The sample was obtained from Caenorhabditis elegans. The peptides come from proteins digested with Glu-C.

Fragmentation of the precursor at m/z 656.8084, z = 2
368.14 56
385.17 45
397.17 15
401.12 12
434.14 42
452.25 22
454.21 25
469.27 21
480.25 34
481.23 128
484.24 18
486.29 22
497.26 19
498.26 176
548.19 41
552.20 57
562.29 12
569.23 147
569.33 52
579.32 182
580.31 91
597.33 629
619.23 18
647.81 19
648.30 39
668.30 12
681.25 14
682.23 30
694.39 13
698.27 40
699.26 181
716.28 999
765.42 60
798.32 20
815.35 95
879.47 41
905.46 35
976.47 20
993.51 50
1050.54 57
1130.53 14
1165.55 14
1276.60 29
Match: QQQIVPANNGDE
Estimated confidence: near certain
Modified residues: none
Calculated monoisotopic mass: 1311.6055 Da
Mass error: -2.5 ppm
Explained intensity: 80%
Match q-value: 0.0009
Source protein: ATP-dependent RNA helicase cgh-1 (cgh-1, Q95YF3)
Observed mass: 1311.602 Da
Order not fixed by the main ion series: Q1-I4
Identified fragments:
368.14 56 unknown
385.17 45 unknown
397.17 15 unknown
401.12 12 unknown
434.14 42 unknown
452.25 22 unknown
454.21 25 unknown
469.27 21 unknown
480.25 34 unknown
481.23 128 b4-NH3
484.24 18 unknown
486.29 22 unknown
497.26 19 unknown
498.26 176 b4
548.19 41 y5
552.20 57 unknown
562.29 12 unknown
569.23 147 unknown
569.33 52 unknown
579.32 182 b5-H2O
580.31 91 b5-NH3
597.33 629 b5
619.23 18 y6
647.81 19 precursor-H2O++
648.30 39 precursor-NH3++
668.30 12 unknown
681.25 14 unknown
682.23 30 unknown
694.39 13 b6
698.27 40 y7-H2O
699.26 181 y7-NH3
716.28 999 y7
765.42 60 b7
798.32 20 y8-NH3
815.35 95 y8
879.47 41 b8
905.46 35 unknown
976.47 20 b9-NH3
993.51 50 b9
1050.54 57 b10
1130.53 14 unknown
1165.55 14 b11
1276.60 29 unknown